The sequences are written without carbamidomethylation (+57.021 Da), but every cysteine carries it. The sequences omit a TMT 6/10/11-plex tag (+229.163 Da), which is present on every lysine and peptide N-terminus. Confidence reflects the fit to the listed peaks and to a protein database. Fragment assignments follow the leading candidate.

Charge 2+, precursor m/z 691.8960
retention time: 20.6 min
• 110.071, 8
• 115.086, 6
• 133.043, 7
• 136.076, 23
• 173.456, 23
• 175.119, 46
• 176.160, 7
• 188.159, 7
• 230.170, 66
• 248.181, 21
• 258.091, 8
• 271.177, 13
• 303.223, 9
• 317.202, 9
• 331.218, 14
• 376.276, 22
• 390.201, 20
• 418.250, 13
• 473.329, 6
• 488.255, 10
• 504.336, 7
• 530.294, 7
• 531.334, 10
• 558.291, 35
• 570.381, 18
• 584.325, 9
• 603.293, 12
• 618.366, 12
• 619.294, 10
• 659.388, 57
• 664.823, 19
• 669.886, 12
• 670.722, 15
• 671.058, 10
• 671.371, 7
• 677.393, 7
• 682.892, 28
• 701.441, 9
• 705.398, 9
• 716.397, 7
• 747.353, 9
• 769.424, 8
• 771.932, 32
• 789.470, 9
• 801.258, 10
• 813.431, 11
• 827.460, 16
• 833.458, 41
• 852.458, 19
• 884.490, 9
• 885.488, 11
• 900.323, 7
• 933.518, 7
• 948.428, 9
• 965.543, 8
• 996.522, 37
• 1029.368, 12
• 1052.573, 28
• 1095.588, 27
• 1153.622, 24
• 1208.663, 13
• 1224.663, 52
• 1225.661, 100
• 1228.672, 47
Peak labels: 175.119 y1, 852.458 y7, 965.543 y8, 1052.573 y9, 331.218 b1, 418.250 b2, 531.334 b3, 618.366 b4, 705.398 b5, 833.458 b6, 996.522 b7, 1095.588 b8, 1208.663 b9, 271.177 y2-NH3, 303.223 a1, 682.892 parent-H2O²⁺, 136.076 imm. Y, 230.170 whole tag
Potential peptides:
#1 TSISSQYVIR (confidence 99%)
Monoisotopic mass: 1381.7768 Da; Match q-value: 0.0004; Source protein: tRNA-uridine aminocarboxypropyltransferase 2 (DTWD2, Q8NBA8); Position in protein: 204-213; Residues whose order the peaks leave open: none

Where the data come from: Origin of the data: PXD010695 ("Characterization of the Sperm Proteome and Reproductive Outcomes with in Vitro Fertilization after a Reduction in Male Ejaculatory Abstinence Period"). Source species: Homo sapiens. The sample: material: sperm from semen; clinical group: normal. The digest was prepared with trypsin. For these measurements the instrument was Orbitrap Fusion and fragmentation was done by HCD.